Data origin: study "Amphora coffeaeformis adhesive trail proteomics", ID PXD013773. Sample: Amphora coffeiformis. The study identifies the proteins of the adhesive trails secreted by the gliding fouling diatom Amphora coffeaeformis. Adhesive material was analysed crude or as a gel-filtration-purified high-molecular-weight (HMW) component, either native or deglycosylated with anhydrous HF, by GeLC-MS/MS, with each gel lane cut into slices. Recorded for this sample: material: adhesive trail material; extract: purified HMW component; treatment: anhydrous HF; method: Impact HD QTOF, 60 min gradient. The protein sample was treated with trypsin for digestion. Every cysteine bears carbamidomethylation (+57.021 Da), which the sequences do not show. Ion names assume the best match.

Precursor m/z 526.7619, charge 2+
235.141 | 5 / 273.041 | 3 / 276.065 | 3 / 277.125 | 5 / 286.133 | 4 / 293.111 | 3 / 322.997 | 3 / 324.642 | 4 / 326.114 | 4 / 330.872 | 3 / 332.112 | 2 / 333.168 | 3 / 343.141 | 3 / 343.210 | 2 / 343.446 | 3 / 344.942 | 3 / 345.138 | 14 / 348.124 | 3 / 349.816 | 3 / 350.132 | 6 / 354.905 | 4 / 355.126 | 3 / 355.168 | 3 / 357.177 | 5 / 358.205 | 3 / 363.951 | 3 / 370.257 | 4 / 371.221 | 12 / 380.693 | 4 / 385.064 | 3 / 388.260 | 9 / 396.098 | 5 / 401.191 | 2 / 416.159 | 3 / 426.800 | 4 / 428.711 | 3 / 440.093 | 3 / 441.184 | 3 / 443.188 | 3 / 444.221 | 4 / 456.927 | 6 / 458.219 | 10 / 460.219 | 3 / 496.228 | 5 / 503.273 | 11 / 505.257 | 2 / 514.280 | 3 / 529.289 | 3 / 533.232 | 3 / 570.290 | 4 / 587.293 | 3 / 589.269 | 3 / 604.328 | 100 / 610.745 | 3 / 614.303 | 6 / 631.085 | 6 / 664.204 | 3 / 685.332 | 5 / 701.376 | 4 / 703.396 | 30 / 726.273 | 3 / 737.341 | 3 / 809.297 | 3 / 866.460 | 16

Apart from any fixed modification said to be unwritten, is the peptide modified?
No, there is none to report.

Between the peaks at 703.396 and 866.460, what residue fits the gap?
The separation is 163.064, consistent with tyrosine (Y) at residue mass 163.063.

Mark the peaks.
388.260 y3 +QLK, 503.273 y4 +D, 604.328 y5 +T, 703.396 y6 +V, 866.460 y7 +Y, 350.132 b3 +GEY, 587.293 y5-NH3, 293.111 internal EY, 345.138 internal TDQ, 357.177 internal DQL

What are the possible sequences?
GEYVTDQLK (high)

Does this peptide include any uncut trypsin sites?
No missed sites.